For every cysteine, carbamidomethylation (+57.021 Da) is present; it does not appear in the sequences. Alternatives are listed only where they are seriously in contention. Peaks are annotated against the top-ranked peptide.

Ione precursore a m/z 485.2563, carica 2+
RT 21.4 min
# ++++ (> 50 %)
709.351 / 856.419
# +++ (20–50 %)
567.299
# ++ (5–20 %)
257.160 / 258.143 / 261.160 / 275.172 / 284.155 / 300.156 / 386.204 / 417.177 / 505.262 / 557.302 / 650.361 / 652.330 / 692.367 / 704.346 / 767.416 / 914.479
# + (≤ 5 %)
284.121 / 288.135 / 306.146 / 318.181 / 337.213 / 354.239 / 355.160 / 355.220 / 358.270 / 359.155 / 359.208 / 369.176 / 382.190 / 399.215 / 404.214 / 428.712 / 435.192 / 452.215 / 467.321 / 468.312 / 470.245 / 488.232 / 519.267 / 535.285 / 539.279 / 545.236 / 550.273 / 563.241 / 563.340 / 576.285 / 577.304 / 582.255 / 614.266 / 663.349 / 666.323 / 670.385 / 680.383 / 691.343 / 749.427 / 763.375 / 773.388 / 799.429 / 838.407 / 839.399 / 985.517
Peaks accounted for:
ion	m/z
y2-H2O	257.160
y2-NH3	258.143
b2	261.160
y2	275.172
internal GFT-H2O	288.135
internal GFT	306.146
b3	318.181
internal TEQ	359.155
y3-H2O	386.204
y3	404.214
y7^2	428.712
y4-NH3	488.232
y4	505.262
y5	652.330
y6-H2O	691.343
y6	709.351
y7-H2O	838.407
y7-NH3	839.399
y7	856.419
Potential peptides:
  IFGFTEQK, 99%
Mods: none
Theoretical neutral mass: 968.4967 Da
Share of listed intensity explained: 58%
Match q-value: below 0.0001
Precursor neutral mass: 968.498 Da
Residues whose order the peaks leave open: Q7-K8
Likely co-fragmented peptide: LADPAAFSIPASHR, charge 3, m/z 484.92; its peaks: b3 300.156, y4 470.245, b6 539.279, y5 567.299, y6 680.383, y7 767.416, b8 773.388, y8 914.479, y9 985.517

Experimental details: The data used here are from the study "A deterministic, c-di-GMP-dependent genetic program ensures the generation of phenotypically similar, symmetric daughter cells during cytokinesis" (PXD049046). Biological source: Myxococcus xanthus. The proteins were cleaved with trypsin. The fragmentation method was HCD, and the measurements were made on Orbitrap Exploris 480.